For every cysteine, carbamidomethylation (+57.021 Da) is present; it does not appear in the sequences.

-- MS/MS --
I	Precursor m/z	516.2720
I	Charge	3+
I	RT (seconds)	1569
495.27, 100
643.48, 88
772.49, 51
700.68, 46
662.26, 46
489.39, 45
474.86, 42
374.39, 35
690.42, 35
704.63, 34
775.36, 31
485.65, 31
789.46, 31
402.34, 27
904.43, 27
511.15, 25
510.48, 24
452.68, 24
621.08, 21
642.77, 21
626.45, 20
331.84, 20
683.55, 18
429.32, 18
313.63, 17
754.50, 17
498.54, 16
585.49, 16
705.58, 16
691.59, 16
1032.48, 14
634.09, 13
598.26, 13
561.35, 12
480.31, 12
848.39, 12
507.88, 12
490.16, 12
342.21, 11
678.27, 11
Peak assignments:
402.34  y3 +VRK
643.48  y5 +QL
772.49  y6 +E
585.49  y9++ +RQI
642.77  y10++ +D
700.68  y11++ +D
662.26  b5
331.84  b5++
775.36  b6 +I
904.43  b7 +E
452.68  b7++
1032.48  b8 +Q
626.45  y5-NH3
754.50  y6-H2O
634.09  y10-H2O++
510.48  precursor-H2O+++
Peptide: M(+15.99)DDRQIEQLVRK
Confidence: high, 99%
Modified residues: oxidation on M1 | Molecular formula: C63H111N21O22S | Calculated monoisotopic mass: 1545.7933 Da | Explained intensity: 45% | Cleavages seen: 8 of 11 | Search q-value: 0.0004 | Precursor neutral mass: 1545.794 Da

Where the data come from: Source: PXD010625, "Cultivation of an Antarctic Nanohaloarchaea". Sample details: run type: fraction series; organism: Candidatus Nanohaloarchaeum antarcticus with Halorubrum lacusprofundi (enrichment co-culture); material: cells (whole cell protein extract); extract: SDS-PAGE gel slice, in-gel trypsin digest; fraction: gel slice below 52 kDa. Proteolysis was carried out with trypsin. The experiment used Orbitrap Fusion Lumos as its mass spectrometer. Fragment tolerance: 0.5 m/z.